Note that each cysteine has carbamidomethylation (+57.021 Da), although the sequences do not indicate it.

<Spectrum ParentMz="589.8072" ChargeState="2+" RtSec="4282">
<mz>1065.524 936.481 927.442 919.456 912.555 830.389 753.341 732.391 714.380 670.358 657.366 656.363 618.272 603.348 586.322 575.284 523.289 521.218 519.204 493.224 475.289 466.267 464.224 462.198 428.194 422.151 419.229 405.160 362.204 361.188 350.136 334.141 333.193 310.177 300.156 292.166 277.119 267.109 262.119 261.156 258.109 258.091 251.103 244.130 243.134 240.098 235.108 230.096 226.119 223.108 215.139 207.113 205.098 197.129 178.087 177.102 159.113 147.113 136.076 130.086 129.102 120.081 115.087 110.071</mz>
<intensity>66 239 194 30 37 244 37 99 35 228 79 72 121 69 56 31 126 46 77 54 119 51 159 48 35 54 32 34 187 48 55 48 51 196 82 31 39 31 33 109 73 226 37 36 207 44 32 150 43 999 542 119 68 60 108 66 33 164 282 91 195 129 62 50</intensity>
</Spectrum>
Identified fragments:
120.081 → imm. F
129.102 → y1-H2O+
130.086 → y1-NH3+
147.113 → y1+
215.139 → a2+
243.134 → b2+
244.130 → y2-NH3+
261.156 → y2+
300.156 → b3+
334.141 → internal-EGF
362.204 → y3+
462.198 → internal-GFEQ
475.289 → y4+
586.322 → y5-NH3+
603.348 → y5+
714.380 → y6-H2O+
732.391 → y6+
919.456 → y8-NH3+
936.481 → y8+
1065.524 → y9+
Candidate peptides:
  LEGFEQLTNK - secure, 99%
PTMs: none; Chemical formula: C52H83N13O18; Monoisotopic mass: 1177.5979 Da; Precursor mass error: +1.6 ppm; Bond coverage: 9 of 9; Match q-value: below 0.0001; Source protein: ParB/Sulfiredoxin domain-containing protein (HMPREF0397_1791, D5RF06); Residues: 310-319; Precursor neutral mass: 1177.600 Da
Looks chimeric with: SYPCFGGVYK/2 at m/z 589.27, with b2+ 251.103, y2+ 310.177, y4+ 466.267, y5+ 523.289, y6+ 670.358, y7+ 830.389, y8+ 927.442

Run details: Organism(s): Fusobacterium nucleatum subsp. nucleatum ATCC 23726. Sample details: strain: ATCC 23726; material: cells; genome: NZ_CP028109.1. Proteolytic enzyme: trypsin. Fragment spectra were generated by HCD and measured on Orbitrap Fusion.